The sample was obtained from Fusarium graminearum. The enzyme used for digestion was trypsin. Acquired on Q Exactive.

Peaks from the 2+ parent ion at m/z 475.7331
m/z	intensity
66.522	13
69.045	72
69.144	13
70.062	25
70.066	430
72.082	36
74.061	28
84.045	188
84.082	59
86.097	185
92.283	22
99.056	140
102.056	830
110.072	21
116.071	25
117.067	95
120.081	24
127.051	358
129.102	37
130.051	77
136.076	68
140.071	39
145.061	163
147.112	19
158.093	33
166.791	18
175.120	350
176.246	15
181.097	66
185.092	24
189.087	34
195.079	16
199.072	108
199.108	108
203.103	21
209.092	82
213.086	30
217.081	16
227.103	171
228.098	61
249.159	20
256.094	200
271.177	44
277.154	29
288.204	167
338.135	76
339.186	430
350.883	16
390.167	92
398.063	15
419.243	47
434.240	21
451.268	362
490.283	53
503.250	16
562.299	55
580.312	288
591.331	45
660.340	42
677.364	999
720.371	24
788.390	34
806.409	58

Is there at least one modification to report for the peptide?
No, none to report.

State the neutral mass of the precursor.
In daltons, 949.452, from (m/z − 1.00728) × 2.

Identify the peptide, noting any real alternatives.
GSEPEYIR
Estimated confidence: 99%

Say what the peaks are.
{"677.36": "y5", "102.06": "immonium E", "70.07": "immonium P", "339.19": "y5²⁺", "451.27": "y3", "127.05": "b2-H2O", "175.12": "y1", "580.31": "y4", "256.09": "b3-H2O", "84.05": "immonium E-H2O", "86.10": "immonium L/I", "227.10": "int. EP", "288.20": "y2", "145.06": "b2", "199.07": "int. SE-H2O", "199.11": "int. EP-CO", "117.07": "a2", "390.17": "int. PEY", "209.09": "int. EP-H2O", "136.08": "immonium Y", "806.41": "y6", "562.30": "y4-H2O", "271.18": "y2-NH3", "660.34": "y5-NH3", "788.39": "y6-H2O", "189.09": "int. SE-CO", "158.09": "y1-NH3", "277.15": "int. YI", "434.24": "y3-NH3", "249.16": "int. YI-CO", "503.25": "int. PEYI", "217.08": "int. SE"}

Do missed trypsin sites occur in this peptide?
Missed sites: 0.

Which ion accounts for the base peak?
The ion y5 gives the peak at m/z 677.364; it corresponds to the last 5 residues (PEYIR), charge 1+.

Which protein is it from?
Pyruvate dehydrogenase E1 component subunit alpha (FUG_LOCUS407464, A0A2H3HTB8, Gibberella zeae), residues 391 to 398.

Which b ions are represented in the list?
b2.